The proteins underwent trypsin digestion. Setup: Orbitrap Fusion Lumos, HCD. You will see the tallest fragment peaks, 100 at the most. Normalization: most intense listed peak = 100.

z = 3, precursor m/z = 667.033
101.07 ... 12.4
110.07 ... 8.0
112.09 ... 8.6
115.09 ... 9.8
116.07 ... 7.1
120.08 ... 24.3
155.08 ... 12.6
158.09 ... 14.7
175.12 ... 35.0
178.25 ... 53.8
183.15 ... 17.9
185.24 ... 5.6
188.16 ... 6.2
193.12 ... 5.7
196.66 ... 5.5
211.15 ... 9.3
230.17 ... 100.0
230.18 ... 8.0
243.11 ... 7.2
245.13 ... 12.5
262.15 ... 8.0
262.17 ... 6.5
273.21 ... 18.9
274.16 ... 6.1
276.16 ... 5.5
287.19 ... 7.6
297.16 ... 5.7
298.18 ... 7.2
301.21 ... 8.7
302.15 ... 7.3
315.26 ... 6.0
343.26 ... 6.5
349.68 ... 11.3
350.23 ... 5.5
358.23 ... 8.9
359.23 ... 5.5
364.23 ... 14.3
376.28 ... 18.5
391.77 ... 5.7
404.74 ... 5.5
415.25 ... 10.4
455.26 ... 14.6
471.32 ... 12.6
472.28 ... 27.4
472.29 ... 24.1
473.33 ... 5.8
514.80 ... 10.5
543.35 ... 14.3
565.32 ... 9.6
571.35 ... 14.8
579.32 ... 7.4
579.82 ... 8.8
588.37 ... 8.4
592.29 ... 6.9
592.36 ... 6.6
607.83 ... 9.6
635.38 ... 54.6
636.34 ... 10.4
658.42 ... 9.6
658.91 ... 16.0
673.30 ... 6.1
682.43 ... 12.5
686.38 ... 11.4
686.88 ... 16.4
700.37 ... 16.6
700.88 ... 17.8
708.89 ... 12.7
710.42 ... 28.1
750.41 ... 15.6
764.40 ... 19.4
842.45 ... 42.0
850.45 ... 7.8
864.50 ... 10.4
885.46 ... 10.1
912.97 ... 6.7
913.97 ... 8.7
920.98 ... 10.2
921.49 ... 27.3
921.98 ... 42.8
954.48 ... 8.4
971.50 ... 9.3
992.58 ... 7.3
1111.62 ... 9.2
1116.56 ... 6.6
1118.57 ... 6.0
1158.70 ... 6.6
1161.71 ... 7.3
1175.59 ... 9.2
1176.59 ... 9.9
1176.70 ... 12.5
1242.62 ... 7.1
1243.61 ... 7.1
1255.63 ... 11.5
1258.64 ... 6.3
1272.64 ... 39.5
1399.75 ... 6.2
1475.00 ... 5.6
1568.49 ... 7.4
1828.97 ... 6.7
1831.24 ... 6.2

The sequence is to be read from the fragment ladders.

At charge 3+, a precursor m/z of 667.033 gives a neutral mass of 1998.077 Da.

y fragments, read from the C-terminus, starting with one water and one proton (19.018):
y1 175.12: +156.10 = R
y2 262.15: +87.03 = S
y4 472.29: +210.14 = possibly L/I + P (order not shown)
y 842.45: +370.16 = an unresolved gap
y 971.50: +129.05 = E
y 1118.57: +147.07 = F
y 1175.59: +57.02 = G
y 1272.64: +97.05 = P
Final y -> MH+: 726.44 = an unresolved gap

b ladder, starting at 1.007 for a proton, read from the N-terminus:
b1 301.21: +300.20 = A with the terminal +229.16
b2 358.23: +57.02 = G
b3 415.25: +57.02 = G
b4 472.28: +57.03 = G
b5 571.35: +99.07 = V
b 1399.75: +828.40 = an unresolved gap

Joining the ladders at b 571.35 and y 1272.64: 156.10 = R
Joining the ladders at b 1399.75 and y 842.45: 242.11 = possibly E + L/I, or N + Q (order not shown)
Joining the ladders at b 1399.75 and y 472.29: 128.05 = Q

Partial sequence: (+229.16)-AGGGVRPGFE(242.11 Da)Q(210.14 Da)SR.

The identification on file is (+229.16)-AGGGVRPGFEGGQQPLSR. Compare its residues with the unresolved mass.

- GGQ: calculated 242.102, observed 242.11
- PL: calculated 210.137, observed 210.14
The whole peptide comes to 1998.060 Da, against 1998.077 measured.

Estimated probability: 99%
Peak annotations:
* 101.07 = Imm-Q
* 112.09 = Imm-R-17
* 120.08 = Imm-F
* 158.09 = y1-17
* 175.12 = y1
* 230.17 = cleaved tag
* 243.11 = int(GGQ)
* 245.13 = y2-17
* 262.15 = y2
* 273.21 = a1
* 298.18 = int(PLS)
* 301.21 = b1
* 302.15 = int(PGF)
* 358.23 = b2
* 364.23 = b6^2
* 415.25 = b3
* 455.26 = y4-17
* 472.28 = b4
* 472.29 = y4
* 514.80 = b9^2
* 543.35 = a5
* 571.35 = b5
* 579.32 = b10^2
* 579.82 = b10^2 iso1
* 607.83 = b11^2
* 636.34 = b12^2
* 700.37 = b13^2
* 700.88 = b13^2 iso1
* 710.42 = b6-17
* 764.40 = b14^2
* 842.45 = y8
* 864.50 = b8-17
* 954.48 = y9-17
* 971.50 = y9
* 1118.57 = y10
* 1175.59 = y11
* 1176.59 = y11 iso1
* 1272.64 = y12
* 1399.75 = b13